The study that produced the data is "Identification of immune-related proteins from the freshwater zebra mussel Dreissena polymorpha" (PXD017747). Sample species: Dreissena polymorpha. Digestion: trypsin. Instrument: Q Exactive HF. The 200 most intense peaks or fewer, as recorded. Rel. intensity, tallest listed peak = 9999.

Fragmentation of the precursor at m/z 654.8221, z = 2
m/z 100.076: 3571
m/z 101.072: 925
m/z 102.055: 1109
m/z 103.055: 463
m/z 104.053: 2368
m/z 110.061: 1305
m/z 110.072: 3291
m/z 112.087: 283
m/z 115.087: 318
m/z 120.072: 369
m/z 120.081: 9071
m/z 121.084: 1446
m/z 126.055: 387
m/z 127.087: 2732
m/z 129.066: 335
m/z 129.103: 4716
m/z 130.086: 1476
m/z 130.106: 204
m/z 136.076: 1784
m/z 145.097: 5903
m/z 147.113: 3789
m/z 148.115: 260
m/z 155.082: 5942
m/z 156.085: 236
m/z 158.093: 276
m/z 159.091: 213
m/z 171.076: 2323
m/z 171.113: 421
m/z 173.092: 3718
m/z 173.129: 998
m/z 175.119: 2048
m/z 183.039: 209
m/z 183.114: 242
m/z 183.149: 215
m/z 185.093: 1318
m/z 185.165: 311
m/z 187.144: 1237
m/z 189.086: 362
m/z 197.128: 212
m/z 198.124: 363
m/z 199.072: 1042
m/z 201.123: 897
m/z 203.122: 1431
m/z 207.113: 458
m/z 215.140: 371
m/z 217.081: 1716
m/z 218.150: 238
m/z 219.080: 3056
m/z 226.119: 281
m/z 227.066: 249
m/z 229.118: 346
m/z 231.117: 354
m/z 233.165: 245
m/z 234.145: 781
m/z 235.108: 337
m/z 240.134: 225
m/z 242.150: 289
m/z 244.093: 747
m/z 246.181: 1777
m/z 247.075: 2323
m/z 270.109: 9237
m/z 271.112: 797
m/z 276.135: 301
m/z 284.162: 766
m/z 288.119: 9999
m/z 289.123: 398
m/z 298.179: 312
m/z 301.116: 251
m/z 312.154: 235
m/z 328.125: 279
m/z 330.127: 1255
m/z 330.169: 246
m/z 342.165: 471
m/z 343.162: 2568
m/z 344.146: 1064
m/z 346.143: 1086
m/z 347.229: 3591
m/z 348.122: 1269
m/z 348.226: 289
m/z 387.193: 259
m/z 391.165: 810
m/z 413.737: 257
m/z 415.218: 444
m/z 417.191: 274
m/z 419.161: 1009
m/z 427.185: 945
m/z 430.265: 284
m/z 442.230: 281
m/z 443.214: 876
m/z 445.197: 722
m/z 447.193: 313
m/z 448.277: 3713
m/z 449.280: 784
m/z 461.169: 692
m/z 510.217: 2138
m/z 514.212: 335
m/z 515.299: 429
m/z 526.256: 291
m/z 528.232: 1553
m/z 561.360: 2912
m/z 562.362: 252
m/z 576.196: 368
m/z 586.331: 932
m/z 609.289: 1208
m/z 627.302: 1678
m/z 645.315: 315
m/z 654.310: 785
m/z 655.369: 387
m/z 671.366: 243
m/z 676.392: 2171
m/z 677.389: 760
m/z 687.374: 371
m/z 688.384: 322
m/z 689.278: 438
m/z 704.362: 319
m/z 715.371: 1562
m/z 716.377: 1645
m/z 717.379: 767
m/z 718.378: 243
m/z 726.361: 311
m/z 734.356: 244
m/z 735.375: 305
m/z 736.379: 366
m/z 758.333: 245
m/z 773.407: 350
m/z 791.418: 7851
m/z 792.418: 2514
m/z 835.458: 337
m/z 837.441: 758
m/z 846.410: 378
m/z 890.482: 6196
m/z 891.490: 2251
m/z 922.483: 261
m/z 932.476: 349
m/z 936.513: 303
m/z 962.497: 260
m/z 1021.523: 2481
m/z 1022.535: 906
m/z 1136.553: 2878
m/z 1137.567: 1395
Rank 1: ATDMVDDITTVK (prob. 99%)
Molecular formula: C54H93N13O22S | Intensity explained: 62% | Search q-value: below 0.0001 | Neutral mass: 1307.630 Da | Stretches of unproven order: A1-T2
Annotated peaks: 147.113: y(1), 246.181: y(2), 347.229: y(3), 448.277: y(4), 561.360: y(5), 676.392: y(6), 791.418: y(7), 890.482: y(8), 1021.523: y(9), 1136.553: y(10), 173.092: b(2), 288.119: b(3), 419.161: b(4), 129.103: y(1)-H2O, 130.086: y(1)-NH3, 430.265: y(4)-H2O, 773.407: y(7)-H2O, 155.082: b(2)-H2O, 270.109: b(3)-H2O, 145.097: a(2), 391.165: a(4), 173.129: TV-CO internal, 183.114: TV-H2O internal, 187.144: IT-CO internal, 189.086: TD-CO internal, 197.128: IT-H2O internal, 199.072: TD-H2O internal, 201.123: TV internal, 203.122: MV-CO internal, 215.140: IT internal, 217.081: TD internal, 219.080: DM-CO internal, 229.118: DI internal, 231.117: MV internal, 247.075: DM internal, 312.154: DIT-H2O internal, 330.127: VDD internal, 330.169: DIT internal, 344.146: DDI internal, 346.143: DMV internal, 348.122: TDM internal, 443.214: VDDI internal, 447.193: TDMV internal, 461.169: DMVD internal, 104.053: imm. M, 130.106: y(1)-H2O iso1, 148.115: y(1) iso1, 156.085: b(2)-H2O iso1, 271.112: b(3)-H2O iso1, 289.123: b(3) iso1, 449.280: y(4) iso1, 562.362: y(5) iso1, 792.418: y(7) iso1, 891.490: y(8) iso1, 1022.535: y(9) iso1